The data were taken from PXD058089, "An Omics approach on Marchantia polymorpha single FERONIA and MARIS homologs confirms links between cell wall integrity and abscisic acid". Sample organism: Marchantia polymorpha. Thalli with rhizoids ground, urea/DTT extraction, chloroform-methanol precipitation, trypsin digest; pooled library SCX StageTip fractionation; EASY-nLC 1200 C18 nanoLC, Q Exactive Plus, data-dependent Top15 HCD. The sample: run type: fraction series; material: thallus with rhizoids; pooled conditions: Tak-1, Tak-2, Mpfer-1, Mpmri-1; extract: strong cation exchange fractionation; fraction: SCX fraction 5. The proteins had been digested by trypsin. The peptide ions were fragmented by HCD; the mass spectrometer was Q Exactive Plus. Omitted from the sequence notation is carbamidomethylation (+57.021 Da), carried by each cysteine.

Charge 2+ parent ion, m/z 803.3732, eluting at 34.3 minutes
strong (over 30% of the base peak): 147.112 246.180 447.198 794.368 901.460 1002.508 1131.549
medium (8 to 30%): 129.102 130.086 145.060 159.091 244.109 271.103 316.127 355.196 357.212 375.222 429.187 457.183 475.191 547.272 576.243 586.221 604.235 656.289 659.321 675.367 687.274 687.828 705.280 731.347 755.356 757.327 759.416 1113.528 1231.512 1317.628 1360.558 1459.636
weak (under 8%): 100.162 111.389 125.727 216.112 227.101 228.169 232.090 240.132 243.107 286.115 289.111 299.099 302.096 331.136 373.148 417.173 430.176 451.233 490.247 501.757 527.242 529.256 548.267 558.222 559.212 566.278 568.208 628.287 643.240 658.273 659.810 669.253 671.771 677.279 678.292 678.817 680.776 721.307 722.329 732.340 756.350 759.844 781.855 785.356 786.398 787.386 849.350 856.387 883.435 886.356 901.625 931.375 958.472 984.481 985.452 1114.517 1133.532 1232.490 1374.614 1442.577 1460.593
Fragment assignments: 147.112 is y1 +K; 246.180 is y2 +V; 375.222 is y3 +E; 490.247 is y4 +D; 547.272 is y5 +G; 675.367 is y6 +K; 901.460 is y8 +PE; 451.233 is y8^2; 1002.508 is y9 +T; 501.757 is y9^2; 1131.549 is y10 +E; 566.278 is y10^2; 1317.628 is y11 +W; 659.321 is y11^2; 687.828 is y12^2 +G; 731.347 is y13^2 +S; 145.060 is b2 +SG; 232.090 is b3 +S; 289.111 is b4 +G; 475.191 is b5 +W; 604.235 is b6 +E; 705.280 is b7 +T; 931.375 is b9 +PE; 1231.512 is b12 +KGD; 1360.558 is b13 +E; 1459.636 is b14 +V; 129.102 is y1-H2O; 130.086 is y1-NH3; 228.169 is y2-H2O; 357.212 is y3-H2O; 529.256 is y5-H2O; 786.398 is y7-H2O; 787.386 is y7-NH3; 1113.528 is y10-H2O; 1114.517 is y10-NH3; 678.817 is y12-H2O^2; 271.103 is b4-H2O; 457.183 is b5-H2O; 586.221 is b6-H2O; 687.274 is b7-H2O; 721.307 is b14-H2O^2; 447.198 is a5; 576.243 is a6; 794.368 is p-H2O^2; 216.112 is int(GW-CO); 227.101 is int(PE); 244.109 is int(GW); 302.096 is int(GDE); 316.127 is int(WE); 331.136 is int(SGW); 355.196 is int(PEK); 373.148 is int(GWE); 417.173 is int(WET); 527.242 is int(PEKGD); 656.289 is int(PEKGDE); 159.091 is imm(W)
Ranked matches:
  SGSGWETPEKGDEVK 0.99
Monoisotopic mass: 1604.7318 Da
Precursor error: +0.0 ppm
Bond coverage: 12 of 14
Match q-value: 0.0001
Protein: peptidylprolyl isomerase (AXG93_2490s1560, A0A176W7I9)
Precursor neutral mass: 1604.732 Da
Order not fixed by the main ion series: S1-G2, P8-E9